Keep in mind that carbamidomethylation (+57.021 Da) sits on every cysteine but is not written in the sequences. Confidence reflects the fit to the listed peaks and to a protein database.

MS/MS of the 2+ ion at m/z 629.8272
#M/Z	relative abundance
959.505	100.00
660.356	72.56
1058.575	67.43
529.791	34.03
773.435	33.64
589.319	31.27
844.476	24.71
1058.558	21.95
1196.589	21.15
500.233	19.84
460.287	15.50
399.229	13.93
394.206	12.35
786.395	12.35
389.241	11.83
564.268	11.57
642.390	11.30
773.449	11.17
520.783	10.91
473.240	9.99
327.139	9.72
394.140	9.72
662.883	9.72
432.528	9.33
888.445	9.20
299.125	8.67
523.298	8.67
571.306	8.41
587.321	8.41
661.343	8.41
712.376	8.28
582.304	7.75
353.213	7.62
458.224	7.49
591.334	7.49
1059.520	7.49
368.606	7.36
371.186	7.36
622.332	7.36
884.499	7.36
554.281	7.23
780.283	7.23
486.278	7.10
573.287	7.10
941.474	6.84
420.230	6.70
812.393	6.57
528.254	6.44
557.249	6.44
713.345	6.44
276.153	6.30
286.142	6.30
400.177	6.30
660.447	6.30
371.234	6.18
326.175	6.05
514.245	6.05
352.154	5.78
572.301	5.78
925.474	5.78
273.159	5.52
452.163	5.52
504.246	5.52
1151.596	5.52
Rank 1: AEVDALAEALEK (0.99)
Calculated monoisotopic mass: 1257.6452 Da; Mass error: -4.3 ppm; Backbone bonds with an ion: 8 of 11; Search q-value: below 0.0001; Protein: Cysteine desulfurase (BruAb1_0943, Q57DH7); Location: 397-408; Species: Brucella abortus
Fragment ions: 276.15 = y2 | 389.24 = y3 | 589.32 = y5 | 660.36 = y6 | 773.44 = y7 | 844.48 = y8 | 959.51 = y9 | 1058.58 = y10 | 529.79 = y10^2+ | 371.23 = y3-18 | 571.31 = y5-18 | 520.78 = y10-18^2+ | 286.14 = internal-VDA

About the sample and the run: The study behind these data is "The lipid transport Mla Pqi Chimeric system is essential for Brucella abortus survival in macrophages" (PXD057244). Species of origin: Brucella abortus. Cells lysed with DDM buffer and sonicated; avidin blocking; MpcA-StrepTag affinity purification on MagStrep XT beads; FASP tryptic digestion; LC-MS/MS on a timsTOF Pro. Recorded for this sample: material: cell lysate; extract: Strep-tag affinity pull-down of MpcA (MagStrep XT beads). Protein digestion was performed with trypsin. Analysis was carried out on timsTOF Pro.